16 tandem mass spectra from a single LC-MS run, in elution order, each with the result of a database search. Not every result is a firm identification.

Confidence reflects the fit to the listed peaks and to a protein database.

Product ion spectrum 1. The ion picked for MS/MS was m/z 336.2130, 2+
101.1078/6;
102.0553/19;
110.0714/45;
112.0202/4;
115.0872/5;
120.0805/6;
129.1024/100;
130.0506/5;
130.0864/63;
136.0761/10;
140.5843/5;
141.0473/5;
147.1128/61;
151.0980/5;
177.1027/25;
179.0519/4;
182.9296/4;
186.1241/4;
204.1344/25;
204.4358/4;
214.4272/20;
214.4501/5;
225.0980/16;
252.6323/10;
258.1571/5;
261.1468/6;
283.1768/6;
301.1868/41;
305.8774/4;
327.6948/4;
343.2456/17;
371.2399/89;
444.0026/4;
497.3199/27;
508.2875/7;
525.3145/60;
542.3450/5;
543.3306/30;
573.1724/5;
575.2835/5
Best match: no peptide assigned

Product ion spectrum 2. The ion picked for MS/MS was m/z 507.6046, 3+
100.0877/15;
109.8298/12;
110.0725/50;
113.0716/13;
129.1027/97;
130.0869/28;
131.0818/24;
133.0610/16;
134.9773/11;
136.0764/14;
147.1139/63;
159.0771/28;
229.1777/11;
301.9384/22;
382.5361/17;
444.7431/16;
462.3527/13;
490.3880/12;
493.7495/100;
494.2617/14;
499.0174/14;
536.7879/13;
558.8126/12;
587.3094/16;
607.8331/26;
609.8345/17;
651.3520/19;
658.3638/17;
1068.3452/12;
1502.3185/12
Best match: none found

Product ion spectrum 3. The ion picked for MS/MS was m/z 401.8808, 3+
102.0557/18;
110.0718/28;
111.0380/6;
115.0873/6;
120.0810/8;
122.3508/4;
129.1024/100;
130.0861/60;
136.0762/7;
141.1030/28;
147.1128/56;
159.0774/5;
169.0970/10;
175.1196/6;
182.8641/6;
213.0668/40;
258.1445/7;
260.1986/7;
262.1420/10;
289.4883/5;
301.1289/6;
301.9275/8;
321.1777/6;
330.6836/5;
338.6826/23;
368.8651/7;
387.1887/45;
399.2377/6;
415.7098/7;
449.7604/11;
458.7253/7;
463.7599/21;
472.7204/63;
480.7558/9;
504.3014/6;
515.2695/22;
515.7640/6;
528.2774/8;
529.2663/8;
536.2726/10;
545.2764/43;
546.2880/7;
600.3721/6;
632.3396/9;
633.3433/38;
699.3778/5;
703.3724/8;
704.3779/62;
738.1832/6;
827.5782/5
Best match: none found

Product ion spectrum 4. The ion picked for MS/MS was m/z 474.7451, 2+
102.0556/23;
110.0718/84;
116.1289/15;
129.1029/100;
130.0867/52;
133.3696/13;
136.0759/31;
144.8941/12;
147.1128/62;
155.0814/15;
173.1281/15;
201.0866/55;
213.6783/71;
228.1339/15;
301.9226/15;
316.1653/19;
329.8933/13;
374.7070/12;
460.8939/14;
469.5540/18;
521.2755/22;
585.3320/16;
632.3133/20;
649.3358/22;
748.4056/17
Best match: unidentified

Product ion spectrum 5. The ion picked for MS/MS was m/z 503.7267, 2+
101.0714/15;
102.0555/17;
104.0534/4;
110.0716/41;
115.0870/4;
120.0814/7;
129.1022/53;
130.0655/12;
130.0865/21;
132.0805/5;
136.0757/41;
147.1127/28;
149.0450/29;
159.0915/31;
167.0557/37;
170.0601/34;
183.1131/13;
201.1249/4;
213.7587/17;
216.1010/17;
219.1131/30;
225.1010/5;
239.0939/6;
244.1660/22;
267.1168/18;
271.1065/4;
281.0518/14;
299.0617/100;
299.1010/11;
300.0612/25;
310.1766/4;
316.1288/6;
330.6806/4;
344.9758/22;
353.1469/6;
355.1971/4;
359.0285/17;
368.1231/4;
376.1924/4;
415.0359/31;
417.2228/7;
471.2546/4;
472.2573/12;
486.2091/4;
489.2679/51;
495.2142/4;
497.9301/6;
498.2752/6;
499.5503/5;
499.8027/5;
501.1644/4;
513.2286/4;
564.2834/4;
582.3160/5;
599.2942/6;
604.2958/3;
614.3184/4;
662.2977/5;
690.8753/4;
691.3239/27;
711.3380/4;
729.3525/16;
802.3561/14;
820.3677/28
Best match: WESDPSGTK
Reliability: 95%
Also possible: none
Mass error: -1.5 ppm | Backbone bonds with an ion: 5 of 8 | Taxon: Mus musculus | Order not shown by the fragments: P5-T8
Explained peaks: {"102.0555": "Imm-E", "129.1022": "y1-H2O", "130.0865": "y1-NH3", "147.1127": "y1", "159.0915": "Imm-W", "316.1288": "b2", "471.2546": "y5-H2O", "489.2679": "y5", "495.2142": "precursor-NH3²⁺", "604.2958": "y6", "691.3239": "y7", "802.3561": "y8-H2O", "820.3677": "y8"}

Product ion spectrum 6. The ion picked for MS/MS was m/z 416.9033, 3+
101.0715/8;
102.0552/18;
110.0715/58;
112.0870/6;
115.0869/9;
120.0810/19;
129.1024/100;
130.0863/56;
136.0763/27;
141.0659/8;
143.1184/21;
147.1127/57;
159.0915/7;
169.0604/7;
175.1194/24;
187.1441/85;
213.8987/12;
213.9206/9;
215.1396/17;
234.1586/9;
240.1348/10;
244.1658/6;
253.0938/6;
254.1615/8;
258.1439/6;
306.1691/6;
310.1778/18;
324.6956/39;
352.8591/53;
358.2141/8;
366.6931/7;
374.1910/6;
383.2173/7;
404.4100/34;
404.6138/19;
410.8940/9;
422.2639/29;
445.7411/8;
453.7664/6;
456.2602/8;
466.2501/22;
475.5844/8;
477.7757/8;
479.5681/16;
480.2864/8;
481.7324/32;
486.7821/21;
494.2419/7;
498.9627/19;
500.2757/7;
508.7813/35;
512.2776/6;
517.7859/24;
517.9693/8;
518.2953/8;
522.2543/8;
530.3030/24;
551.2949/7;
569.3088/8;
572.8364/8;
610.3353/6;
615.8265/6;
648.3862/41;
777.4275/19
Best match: TLEKEPRTFK
Reliability: 75%
Also possible: none
Explained peaks: {"102.0552": "Imm-E", "112.0870": "Imm-R-NH3", "120.0810": "Imm-F", "129.1024": "y1-H2O", "130.0863": "y1-NH3", "147.1127": "y1", "187.1441": "a2", "215.1396": "b2", "324.6956": "y5²⁺", "500.2757": "internal LEKE", "508.7813": "y8-H2O²⁺", "517.7859": "y8²⁺", "648.3862": "y5", "777.4275": "y6"}

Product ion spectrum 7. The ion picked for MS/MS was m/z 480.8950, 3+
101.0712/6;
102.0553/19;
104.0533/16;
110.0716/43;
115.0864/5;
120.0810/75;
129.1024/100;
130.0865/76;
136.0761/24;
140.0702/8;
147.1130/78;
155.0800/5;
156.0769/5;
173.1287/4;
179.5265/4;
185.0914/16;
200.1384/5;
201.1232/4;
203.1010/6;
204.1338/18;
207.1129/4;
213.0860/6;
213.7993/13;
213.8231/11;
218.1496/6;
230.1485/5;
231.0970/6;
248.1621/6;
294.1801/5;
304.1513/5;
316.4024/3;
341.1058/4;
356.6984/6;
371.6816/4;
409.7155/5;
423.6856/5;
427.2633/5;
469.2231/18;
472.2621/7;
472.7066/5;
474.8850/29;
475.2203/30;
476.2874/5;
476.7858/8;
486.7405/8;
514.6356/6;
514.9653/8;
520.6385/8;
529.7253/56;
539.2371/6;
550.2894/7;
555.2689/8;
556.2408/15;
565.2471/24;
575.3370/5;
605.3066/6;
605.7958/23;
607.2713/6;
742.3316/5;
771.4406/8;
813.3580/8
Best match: ETTHRYCANAFK
Reliability: 85%
Also possible: none
Mass error: +1.1 ppm | Backbone bonds with an ion: 6 of 11 | Taxon: Mus musculus | Order not shown by the fragments: E1-T2, R5-C7, A8-A10
Explained peaks: {"102.0553": "a1", "110.0716": "Imm-H", "120.0810": "Imm-F", "129.1024": "y1-H2O", "130.0865": "y1-NH3", "136.0761": "Imm-Y", "147.1130": "y1", "203.1010": "a2", "213.0860": "b2-H2O", "231.0970": "b2", "294.1801": "y2", "304.1513": "a3", "472.7066": "b8-H2O²⁺", "474.8850": "precursor-H2O³⁺", "475.2203": "precursor-NH3³⁺", "486.7405": "y8²⁺", "529.7253": "b9-H2O²⁺", "550.2894": "y5", "555.2689": "y9²⁺", "565.2471": "b10-H2O²⁺", "605.7958": "y10²⁺"}

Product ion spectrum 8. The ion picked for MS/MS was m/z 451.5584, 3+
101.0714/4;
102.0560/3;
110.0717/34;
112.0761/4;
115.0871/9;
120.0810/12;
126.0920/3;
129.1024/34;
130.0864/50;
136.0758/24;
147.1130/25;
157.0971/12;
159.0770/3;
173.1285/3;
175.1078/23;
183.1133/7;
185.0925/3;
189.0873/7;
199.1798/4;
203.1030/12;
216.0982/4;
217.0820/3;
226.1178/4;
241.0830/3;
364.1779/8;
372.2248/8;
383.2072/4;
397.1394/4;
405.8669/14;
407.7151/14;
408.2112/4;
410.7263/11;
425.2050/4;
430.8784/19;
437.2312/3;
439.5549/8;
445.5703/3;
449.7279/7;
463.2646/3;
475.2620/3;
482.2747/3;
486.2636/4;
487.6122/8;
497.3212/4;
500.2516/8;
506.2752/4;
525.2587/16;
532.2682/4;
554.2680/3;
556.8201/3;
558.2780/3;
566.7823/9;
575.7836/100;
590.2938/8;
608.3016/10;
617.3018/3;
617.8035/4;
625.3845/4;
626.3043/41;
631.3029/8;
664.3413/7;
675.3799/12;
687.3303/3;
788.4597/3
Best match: TTTNDRSAPRFS
Reliability: 95%
Also possible: none
Mass error: +3.9 ppm | Backbone bonds with an ion: 6 of 11 | Taxon: Mus musculus | Order not shown by the fragments: N4-D5, S7-A8, P9-S12
Explained peaks: {"120.0810": "Imm-F", "175.1078": "a2", "185.0925": "b2-H2O", "203.1030": "b2", "410.7263": "y7²⁺", "506.2752": "y4", "525.2587": "y9²⁺", "566.7823": "y10-H2O²⁺", "575.7836": "y10²⁺", "617.3018": "y11-H2O²⁺", "617.8035": "y11-H2O²⁺+i", "626.3043": "y11²⁺", "664.3413": "y6"}

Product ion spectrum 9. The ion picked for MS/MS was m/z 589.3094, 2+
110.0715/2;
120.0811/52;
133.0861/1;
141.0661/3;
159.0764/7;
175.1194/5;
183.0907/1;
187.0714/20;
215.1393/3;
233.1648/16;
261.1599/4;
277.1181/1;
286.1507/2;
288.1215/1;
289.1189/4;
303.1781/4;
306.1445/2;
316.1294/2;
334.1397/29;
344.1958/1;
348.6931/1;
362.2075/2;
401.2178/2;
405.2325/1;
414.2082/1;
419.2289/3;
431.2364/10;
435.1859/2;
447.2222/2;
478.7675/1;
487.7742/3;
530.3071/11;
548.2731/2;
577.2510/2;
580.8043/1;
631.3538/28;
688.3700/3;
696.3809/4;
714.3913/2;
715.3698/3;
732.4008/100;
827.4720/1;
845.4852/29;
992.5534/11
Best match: none found

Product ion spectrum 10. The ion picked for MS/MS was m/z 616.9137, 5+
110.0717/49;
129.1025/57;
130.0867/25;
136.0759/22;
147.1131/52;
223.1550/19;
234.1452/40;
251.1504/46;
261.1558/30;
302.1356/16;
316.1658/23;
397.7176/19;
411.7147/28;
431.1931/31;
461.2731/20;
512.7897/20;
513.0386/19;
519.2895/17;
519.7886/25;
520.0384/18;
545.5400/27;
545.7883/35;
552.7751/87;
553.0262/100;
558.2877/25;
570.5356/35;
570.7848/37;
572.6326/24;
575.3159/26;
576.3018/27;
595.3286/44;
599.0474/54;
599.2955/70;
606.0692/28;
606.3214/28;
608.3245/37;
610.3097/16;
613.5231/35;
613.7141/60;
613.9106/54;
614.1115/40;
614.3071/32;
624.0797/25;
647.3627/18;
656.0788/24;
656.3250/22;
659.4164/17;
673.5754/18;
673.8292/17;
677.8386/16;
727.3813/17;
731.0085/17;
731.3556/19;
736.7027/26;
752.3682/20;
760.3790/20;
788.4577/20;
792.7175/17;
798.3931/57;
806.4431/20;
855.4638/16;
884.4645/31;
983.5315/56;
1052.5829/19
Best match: unassigned

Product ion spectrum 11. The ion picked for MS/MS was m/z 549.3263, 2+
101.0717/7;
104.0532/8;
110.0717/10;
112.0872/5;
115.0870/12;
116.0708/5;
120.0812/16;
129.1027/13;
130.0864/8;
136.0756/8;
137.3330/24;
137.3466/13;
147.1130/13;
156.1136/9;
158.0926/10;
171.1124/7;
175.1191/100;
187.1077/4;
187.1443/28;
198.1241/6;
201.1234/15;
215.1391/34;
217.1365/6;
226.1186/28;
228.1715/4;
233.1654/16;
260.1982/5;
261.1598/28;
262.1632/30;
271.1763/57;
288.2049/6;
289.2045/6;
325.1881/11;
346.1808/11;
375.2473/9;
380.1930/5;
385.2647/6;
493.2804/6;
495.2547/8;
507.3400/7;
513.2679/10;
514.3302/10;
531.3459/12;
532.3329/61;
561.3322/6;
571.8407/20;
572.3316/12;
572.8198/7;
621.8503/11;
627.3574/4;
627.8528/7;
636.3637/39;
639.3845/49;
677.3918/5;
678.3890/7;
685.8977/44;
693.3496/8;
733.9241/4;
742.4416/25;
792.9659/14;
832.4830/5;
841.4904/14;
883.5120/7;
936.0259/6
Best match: none found

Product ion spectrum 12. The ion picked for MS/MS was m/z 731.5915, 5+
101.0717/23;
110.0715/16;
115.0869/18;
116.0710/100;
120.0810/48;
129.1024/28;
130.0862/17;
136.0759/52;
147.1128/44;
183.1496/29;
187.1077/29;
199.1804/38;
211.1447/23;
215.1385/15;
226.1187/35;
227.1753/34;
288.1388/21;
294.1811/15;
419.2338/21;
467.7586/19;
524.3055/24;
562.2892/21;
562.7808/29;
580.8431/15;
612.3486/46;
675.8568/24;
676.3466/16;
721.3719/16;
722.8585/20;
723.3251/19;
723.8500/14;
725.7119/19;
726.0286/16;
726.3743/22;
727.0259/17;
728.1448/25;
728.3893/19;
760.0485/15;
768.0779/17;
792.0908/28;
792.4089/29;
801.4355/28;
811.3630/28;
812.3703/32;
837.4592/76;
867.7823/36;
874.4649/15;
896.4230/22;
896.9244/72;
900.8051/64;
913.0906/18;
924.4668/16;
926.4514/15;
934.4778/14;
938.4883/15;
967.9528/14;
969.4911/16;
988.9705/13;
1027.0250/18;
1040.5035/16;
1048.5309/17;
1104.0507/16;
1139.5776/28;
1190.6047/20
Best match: RPGTLSPQPLLTPQDPAALSFRRNSSPQPQTQAP
Reliability: 90%
Also possible: none
Mass error: +3.8 ppm | Backbone bonds with an ion: 9 of 33 | Taxon: Mus musculus | Order not shown by the fragments: R1-S6, P7-Q8, T12-D15, P16-N24, S25-Q32
Explained peaks: {"101.0717": "Imm-Q", "116.0710": "y1", "120.0810": "Imm-F", "187.1077": "y2", "419.2338": "b8²⁺", "467.7586": "b9²⁺", "524.3055": "b10²⁺", "580.8431": "b11²⁺", "612.3486": "b6", "801.4355": "b15²⁺", "837.4592": "b8", "934.4778": "y17-NH3²⁺", "969.4911": "y18-H2O²⁺", "1027.0250": "y19²⁺", "1040.5035": "y10", "1139.5776": "y21-H2O²⁺"}

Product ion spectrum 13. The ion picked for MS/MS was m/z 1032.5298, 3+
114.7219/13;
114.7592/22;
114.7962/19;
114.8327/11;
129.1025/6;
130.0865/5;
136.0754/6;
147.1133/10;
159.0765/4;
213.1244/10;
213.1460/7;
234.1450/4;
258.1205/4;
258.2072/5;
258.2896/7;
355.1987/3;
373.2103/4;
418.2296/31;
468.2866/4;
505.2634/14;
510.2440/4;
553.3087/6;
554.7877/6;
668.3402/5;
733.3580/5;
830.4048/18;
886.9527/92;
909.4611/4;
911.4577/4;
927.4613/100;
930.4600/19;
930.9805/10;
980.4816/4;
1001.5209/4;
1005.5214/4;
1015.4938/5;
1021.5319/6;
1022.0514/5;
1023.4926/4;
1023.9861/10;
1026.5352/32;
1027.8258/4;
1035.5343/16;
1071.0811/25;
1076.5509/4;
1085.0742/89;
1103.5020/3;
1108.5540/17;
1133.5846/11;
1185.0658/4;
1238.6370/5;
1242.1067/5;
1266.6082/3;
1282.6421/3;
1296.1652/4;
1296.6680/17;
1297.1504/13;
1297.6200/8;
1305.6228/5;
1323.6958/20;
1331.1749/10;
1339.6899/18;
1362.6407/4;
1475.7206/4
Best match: RREAEALLQSMGLTTDSPIVPPPMSPSSK
Reliability: 90%
Also possible: none
Mass error: -3.7 ppm | Backbone bonds with an ion: 10 of 28 | Taxon: Mus musculus | Order not shown by the fragments: R1-D16, P18-I19, P23-M24, P26-S27
Explained peaks: {"129.1025": "y1-H2O", "130.0865": "y1-NH3", "147.1133": "y1", "234.1450": "y2", "373.2103": "internal GLTT", "418.2296": "y4", "505.2634": "y5", "733.3580": "y7", "830.4048": "y8", "886.9527": "b16²⁺", "909.4611": "y9-H2O", "927.4613": "y9", "930.4600": "b17²⁺", "1026.5352": "y10", "1035.5343": "b19²⁺", "1076.5509": "b20-NH3²⁺", "1085.0742": "b20²⁺", "1133.5846": "b21²⁺", "1296.1652": "b24²⁺", "1323.6958": "y13", "1331.1749": "b25-NH3²⁺", "1339.6899": "b25²⁺"}

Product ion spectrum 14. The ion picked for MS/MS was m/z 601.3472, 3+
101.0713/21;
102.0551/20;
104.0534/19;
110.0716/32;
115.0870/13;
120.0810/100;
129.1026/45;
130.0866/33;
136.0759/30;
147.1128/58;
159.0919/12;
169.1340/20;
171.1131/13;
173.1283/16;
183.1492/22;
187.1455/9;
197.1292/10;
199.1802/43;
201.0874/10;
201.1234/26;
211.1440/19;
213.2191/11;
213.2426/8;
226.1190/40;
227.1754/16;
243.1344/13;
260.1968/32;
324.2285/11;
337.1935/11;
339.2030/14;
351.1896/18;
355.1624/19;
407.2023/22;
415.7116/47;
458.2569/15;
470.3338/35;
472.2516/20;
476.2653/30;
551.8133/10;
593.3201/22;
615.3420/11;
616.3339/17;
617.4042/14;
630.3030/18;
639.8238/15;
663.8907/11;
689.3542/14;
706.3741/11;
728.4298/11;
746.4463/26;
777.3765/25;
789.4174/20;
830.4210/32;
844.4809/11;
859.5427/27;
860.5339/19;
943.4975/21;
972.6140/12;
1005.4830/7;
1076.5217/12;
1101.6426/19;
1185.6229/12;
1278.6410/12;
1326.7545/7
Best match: PQIHPQEIIEFPILK
Reliability: 90%
Also possible: none
Mass error: +3.3 ppm | Backbone bonds with an ion: 12 of 14 | Order not shown by the fragments: P1-Q2, P5-Q6
Explained peaks: {"101.0713": "Imm-Q", "102.0551": "Imm-E", "110.0716": "Imm-H", "120.0810": "Imm-F", "129.1026": "y1-H2O", "130.0866": "y1-NH3", "147.1128": "y1", "183.1492": "internal PI-CO", "187.1455": "y3²⁺", "199.1802": "internal II-CO", "211.1440": "internal PI", "226.1190": "b2", "227.1754": "internal II", "243.1344": "internal EI", "260.1968": "y2", "324.2285": "internal PIL", "339.2030": "b3", "351.1896": "b6²⁺", "355.1624": "internal PQE", "407.2023": "b7-NH3²⁺", "415.7116": "b7²⁺", "458.2569": "b4-H2O", "470.3338": "y4", "472.2516": "b8²⁺", "476.2653": "b4", "593.3201": "b10²⁺", "617.4042": "y5", "663.8907": "y11²⁺", "706.3741": "b12-H2O²⁺", "728.4298": "y6-H2O", "746.4463": "y6", "830.4210": "b7", "844.4809": "y14-NH3²⁺", "859.5427": "y7", "943.4975": "b8", "972.6140": "y8", "1101.6426": "y9", "1185.6229": "b10", "1326.7545": "y11"}

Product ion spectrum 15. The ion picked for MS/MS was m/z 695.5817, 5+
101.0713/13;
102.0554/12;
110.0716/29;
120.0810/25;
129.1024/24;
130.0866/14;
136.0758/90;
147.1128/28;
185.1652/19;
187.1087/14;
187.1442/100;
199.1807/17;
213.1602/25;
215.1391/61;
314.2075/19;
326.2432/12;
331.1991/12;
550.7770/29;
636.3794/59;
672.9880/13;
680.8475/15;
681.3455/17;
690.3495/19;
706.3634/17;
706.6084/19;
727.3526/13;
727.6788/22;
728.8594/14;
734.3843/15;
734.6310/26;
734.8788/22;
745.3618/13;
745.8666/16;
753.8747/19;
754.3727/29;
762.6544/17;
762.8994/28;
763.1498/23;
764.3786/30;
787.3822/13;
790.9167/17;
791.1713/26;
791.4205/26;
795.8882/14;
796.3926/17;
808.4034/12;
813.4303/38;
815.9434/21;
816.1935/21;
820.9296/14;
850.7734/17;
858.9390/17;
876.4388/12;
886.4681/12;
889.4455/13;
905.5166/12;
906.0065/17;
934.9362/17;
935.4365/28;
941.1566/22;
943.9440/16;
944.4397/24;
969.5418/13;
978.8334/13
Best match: TLVLLLGVDPSRQLDHPLPTAHPQVTYAYMK
Reliability: 85%
Also possible: none
Mass error: +5.2 ppm | Backbone bonds with an ion: 8 of 30 | Taxon: Mus musculus | Order not shown by the fragments: T1-L2, L6-D9, P10-H16, P17-L18, P19-H22, P23-M30
Explained peaks: {"101.0713": "Imm-Q", "110.0716": "Imm-H", "129.1024": "y1-H2O", "130.0866": "y1-NH3", "136.0758": "Imm-Y", "147.1128": "y1", "187.1442": "a2", "215.1391": "b2", "314.2075": "b3", "326.2432": "internal LVL", "550.7770": "y9²⁺", "745.3618": "y13-NH3²⁺", "745.8666": "y13-NH3²⁺+i", "753.8747": "y13²⁺", "754.3727": "y13²⁺+i", "850.7734": "y22³⁺", "858.9390": "y15²⁺", "978.8334": "y26³⁺"}

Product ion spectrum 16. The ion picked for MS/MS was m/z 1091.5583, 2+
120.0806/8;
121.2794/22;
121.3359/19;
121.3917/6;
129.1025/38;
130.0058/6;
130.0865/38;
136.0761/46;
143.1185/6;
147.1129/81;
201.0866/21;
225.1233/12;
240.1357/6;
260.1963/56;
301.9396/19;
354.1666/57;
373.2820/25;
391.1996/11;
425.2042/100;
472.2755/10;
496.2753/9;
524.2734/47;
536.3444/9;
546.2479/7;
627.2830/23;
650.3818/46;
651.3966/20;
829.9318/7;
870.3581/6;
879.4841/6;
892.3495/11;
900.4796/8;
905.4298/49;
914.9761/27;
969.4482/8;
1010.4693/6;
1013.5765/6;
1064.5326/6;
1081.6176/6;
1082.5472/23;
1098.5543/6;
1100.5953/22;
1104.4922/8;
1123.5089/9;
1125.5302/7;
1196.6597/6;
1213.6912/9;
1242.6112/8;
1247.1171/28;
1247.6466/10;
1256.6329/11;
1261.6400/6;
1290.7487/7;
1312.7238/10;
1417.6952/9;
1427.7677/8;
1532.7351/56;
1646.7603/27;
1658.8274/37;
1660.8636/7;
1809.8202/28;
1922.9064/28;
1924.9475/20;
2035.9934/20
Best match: no peptide assigned

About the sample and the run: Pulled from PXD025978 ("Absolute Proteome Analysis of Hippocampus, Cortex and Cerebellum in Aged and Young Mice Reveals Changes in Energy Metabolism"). Species of origin: Mus musculus. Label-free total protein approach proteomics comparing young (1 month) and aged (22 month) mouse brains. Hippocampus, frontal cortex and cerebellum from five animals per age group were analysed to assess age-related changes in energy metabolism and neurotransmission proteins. Conditions of this sample: strain: C57BL/10J; extract: SDS lysate, MED FASP LysC and trypsin digest. The protein sample was treated with trypsin for digestion. Fragment spectra were generated by HCD and measured on Q Exactive HF.